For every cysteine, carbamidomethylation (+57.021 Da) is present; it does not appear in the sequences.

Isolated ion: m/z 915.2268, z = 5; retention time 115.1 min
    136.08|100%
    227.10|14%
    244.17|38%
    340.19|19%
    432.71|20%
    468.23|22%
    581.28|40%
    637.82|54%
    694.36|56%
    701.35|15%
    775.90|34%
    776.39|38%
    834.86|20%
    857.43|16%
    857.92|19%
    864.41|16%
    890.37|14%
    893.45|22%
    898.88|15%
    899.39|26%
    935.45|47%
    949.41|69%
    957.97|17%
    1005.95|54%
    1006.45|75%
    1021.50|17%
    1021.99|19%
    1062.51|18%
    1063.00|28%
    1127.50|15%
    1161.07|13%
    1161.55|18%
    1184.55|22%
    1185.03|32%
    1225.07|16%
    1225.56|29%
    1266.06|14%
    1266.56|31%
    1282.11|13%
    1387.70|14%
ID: RHPYFYAPELLYYAEQYN[Deamidated]EILTQCCAEADKESCLTPK, 50%; else RHPYFYAPELLYYAEQYNEILTQCCAEADKESCLTPK picked at isotope +1, 10%
Deamidation and a 13C precursor both add about 1 Da.
Peak assignments for the first candidate:
immonium Y	136.08
y17^2 isotope	1006.45
y16^2	949.41
b11^2	694.36
y17^2	1005.95
b10^2	637.82
b7	935.45
b9^2	581.28
b12^2 isotope	776.39
y2	244.17
b12^2	775.90
y21^2 isotope	1266.56
y15^2 isotope	899.39
b7^2	468.23
y14^2	834.86
b6^2	432.71
b13^2 isotope	857.92
internal-PEL	340.19
b9	1161.55
b16^2	1021.50
b13^2	857.43
b19^2	1225.07
b6	864.41
b5	701.35
y15^2	898.88
y21^2	1266.06
b11	1387.70
internal-PE	227.10
y15-NH3^2	890.37

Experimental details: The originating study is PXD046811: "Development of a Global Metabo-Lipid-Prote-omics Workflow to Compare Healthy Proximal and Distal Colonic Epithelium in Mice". The sample derives from Mus musculus. Conditions of this sample: genotype: wild type; health: healthy. Enzyme used for proteolysis: trypsin. Spectra were acquired by HCD fragmentation; the instrument was Q Exactive HF-X.